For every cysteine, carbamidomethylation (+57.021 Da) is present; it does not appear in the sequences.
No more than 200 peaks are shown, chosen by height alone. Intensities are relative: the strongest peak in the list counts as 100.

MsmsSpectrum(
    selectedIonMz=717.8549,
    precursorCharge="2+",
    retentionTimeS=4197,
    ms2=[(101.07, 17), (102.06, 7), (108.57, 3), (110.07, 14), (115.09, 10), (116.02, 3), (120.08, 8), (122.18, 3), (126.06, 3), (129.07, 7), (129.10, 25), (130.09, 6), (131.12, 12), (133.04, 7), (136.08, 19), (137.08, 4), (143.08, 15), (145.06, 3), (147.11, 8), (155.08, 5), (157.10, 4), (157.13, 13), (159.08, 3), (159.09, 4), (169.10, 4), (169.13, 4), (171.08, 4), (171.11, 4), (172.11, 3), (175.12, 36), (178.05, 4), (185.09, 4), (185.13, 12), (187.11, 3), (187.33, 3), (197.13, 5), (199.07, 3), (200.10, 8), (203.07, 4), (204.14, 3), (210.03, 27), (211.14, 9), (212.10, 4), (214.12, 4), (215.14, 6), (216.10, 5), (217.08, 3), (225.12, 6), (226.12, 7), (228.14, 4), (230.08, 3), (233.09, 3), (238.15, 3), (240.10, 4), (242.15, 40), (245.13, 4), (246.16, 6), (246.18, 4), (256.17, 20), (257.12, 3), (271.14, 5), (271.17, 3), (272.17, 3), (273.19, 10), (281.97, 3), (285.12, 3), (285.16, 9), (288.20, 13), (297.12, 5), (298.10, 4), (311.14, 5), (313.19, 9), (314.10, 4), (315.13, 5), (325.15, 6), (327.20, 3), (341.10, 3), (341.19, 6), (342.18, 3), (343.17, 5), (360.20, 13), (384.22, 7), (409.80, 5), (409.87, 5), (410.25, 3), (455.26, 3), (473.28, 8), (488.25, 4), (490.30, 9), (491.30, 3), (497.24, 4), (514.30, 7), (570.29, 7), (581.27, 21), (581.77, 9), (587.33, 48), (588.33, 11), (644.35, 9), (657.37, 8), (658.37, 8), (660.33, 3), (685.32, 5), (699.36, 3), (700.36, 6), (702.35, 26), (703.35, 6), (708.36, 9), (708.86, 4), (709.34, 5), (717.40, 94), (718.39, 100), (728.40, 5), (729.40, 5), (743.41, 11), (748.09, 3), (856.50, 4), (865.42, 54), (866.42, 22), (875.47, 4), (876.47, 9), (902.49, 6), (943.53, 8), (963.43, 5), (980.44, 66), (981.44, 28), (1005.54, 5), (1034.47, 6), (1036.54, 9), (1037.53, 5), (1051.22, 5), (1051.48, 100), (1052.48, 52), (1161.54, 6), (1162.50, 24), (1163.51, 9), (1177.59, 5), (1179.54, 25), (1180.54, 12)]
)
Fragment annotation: 175.12 = y1 | 246.16 = y2 | 360.20 = y3 | 473.28 = y4 | 587.33 = y5 | 702.35 = y6 | 865.42 = y7 | 980.44 = y8 | 1051.48 = y9 | 1179.54 = y10 | 143.08 = b2 | 256.17 = b3 | 384.22 = b4 | 455.26 = b5 | 570.29 = b6 | 343.17 = y3-17 | 685.32 = y6-17 | 963.43 = y8-17 | 1161.54 = y10-18 | 581.27 = y10-18^2+ | 238.15 = b3-18 | 115.09 = a2 | 709.34 = precursor-17^2+ | 157.13 = int. AL-28 | 172.11 = int. QA-28 | 185.13 = int. AL | 200.10 = int. QA | 228.14 = int. NL | 230.08 = int. DN | 242.15 = int. LQ | 313.19 = int. ALQ | 315.13 = int. QAD | 342.18 = int. NLN | 101.07 = Q immonium | 136.08 = Y immonium | 137.08 = Y immonium iso1 | 581.77 = y10-18^2+ iso1 | 588.33 = y5 iso1 | 703.35 = y6 iso1 | 866.42 = y7 iso1 | 981.44 = y8 iso1 | 1052.48 = y9 iso1 | 1180.54 = y10 iso1
Interpretation: AALQADYDNLNAR, probability 0.99
Elemental formula: C60H95N19O22 | Precursor error: +3.7 ppm | Bonds covered: 11 of 12 | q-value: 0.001 | From protein: Paramyosin (DPMN_112278, A0A9D4QQI0) | Neutral mass: 1433.695 Da | Cleavage: one end was not made by the enzyme

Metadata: Sampled organism(s): Dreissena rostriformis bugensis. Experimental condition: material: digestive gland. The proteins were cleaved with trypsin. The experiment used Q Exactive HF-X as its mass spectrometer.